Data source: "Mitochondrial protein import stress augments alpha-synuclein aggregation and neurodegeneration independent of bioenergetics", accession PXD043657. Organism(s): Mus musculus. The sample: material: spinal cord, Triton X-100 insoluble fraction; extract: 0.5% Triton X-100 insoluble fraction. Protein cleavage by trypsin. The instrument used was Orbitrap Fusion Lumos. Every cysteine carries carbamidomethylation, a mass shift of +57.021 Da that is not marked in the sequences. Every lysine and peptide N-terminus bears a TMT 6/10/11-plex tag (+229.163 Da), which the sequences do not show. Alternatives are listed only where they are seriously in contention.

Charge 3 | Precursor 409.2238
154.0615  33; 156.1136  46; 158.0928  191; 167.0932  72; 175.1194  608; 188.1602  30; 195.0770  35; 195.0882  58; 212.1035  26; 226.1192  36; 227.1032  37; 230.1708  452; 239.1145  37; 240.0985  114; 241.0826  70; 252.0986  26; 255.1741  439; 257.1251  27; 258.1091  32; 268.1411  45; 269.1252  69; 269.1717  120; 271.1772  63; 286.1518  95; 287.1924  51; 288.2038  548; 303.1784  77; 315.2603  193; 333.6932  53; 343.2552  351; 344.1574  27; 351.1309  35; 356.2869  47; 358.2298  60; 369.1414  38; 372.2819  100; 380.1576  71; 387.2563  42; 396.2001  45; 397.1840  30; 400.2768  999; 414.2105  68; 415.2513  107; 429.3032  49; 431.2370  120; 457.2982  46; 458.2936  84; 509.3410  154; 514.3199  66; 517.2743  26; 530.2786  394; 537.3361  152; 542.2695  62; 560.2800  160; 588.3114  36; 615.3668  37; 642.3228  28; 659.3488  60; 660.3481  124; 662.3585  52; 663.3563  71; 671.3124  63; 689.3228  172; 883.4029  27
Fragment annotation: 175.1194 [y(1)], 303.1784 [y(2)], 431.2370 [y(3)], 560.2800 [y(4)], 689.3228 [y(5)], 883.4029 [y(7)], 343.2552 [b(1)], 400.2768 [b(2)], 537.3361 [b(3)], 269.1717 [b(3)^2], 333.6932 [b(4)^2], 158.0928 [y(1)-NH3], 286.1518 [y(2)-NH3], 414.2105 [y(3)-NH3], 542.2695 [y(4)-H2O], 671.3124 [y(5)-H2O], 315.2603 [a(1)], 372.2819 [a(2)], 509.3410 [a(3)], 167.0932 [int GH-CO], 195.0882 [int GH], 240.0985 [int EQ-H2O], 257.1251 [int QQ], 258.1091 [int EQ], 230.1708 [cleaved tag]
Shortlist:
1) LGHEEQQR (0.99)
Calculated monoisotopic mass: 1224.6414 Da | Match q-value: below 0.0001 | Precursor neutral mass: 1224.650 Da | Residues the ladder does not order: none